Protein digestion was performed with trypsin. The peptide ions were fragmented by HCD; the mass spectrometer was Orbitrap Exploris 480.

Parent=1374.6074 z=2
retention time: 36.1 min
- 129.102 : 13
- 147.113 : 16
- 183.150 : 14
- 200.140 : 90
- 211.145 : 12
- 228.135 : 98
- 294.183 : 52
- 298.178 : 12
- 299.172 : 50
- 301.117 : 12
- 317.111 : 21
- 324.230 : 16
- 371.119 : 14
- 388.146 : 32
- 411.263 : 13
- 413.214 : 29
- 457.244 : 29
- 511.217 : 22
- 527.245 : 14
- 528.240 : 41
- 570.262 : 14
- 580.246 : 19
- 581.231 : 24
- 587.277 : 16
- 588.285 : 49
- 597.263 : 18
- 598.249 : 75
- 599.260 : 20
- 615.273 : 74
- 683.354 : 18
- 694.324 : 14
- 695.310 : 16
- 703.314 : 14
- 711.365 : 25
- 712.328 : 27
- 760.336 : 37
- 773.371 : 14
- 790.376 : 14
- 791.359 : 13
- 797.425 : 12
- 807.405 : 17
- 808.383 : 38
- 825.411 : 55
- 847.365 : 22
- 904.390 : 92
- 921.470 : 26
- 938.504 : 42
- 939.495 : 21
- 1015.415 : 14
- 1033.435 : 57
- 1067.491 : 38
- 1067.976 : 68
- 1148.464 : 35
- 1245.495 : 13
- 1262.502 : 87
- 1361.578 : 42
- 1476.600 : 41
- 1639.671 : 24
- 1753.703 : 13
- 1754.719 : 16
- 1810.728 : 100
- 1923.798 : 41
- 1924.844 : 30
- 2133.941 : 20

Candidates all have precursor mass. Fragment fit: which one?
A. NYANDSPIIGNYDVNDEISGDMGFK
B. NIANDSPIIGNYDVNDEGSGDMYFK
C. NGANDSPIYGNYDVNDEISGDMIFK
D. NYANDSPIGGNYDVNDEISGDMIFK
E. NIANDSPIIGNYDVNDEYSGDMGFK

Option: B; peptide: NIANDSPIIGNYDVNDEGSGDMYFK. Ion types: b and y; matched: 3 for A, 27 for B, 2 for C, 2 for D and 23 for E.

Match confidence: 99%
Peak identities: {"129.102": "y1-H2O+", "147.113": "y1+", "183.150": "internal-PI-CO", "200.140": "a2+", "211.145": "internal-PI", "228.135": "b2+", "294.183": "y2+", "298.178": "internal-SPI", "299.172": "b3+", "301.117": "internal-AND", "317.111": "internal-NDS", "324.230": "internal-PII", "388.146": "internal-ANDS", "411.263": "internal-SPII", "413.214": "b4+", "457.244": "y3+", "511.217": "b5-NH3+", "528.240": "b5+", "587.277": "a6+", "588.285": "y4+", "597.263": "b6-H2O+", "598.249": "b6-NH3+", "615.273": "b6+", "694.324": "b7-H2O+", "695.310": "b7-NH3+", "703.314": "y5+", "712.328": "b7+", "760.336": "y6+", "807.405": "b8-H2O+", "808.383": "b8-NH3+", "825.411": "b8+", "847.365": "y7+", "904.390": "y8+", "921.470": "b9-NH3+", "938.504": "b9+", "1015.415": "y9-H2O+", "1033.435": "y9+", "1067.491": "y19++", "1148.464": "y10+", "1262.502": "y11+", "1361.578": "y12+", "1476.600": "y13+", "1639.671": "y14+", "1753.703": "y15+", "1754.719": "y15+ 13C", "1810.728": "y16+", "1923.798": "y17+", "2133.941": "y19+"}